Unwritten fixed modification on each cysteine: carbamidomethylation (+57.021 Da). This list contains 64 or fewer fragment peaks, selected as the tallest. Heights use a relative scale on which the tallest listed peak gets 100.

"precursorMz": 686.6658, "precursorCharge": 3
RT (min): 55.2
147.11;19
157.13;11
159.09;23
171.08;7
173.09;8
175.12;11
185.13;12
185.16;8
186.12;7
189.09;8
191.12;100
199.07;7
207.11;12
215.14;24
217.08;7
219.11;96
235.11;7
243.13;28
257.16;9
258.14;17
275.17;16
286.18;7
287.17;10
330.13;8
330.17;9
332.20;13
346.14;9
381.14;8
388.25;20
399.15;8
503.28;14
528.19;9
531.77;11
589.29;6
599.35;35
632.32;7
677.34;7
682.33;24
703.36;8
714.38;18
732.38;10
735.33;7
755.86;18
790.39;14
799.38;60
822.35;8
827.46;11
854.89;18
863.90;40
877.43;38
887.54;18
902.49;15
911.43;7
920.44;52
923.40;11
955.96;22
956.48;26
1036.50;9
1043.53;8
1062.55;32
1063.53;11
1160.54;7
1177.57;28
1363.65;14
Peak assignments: -
Sequence: unidentified
Observed mass: 2056.976 Da

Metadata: Cleavage enzyme: trypsin. The instrument was Q Exactive HF.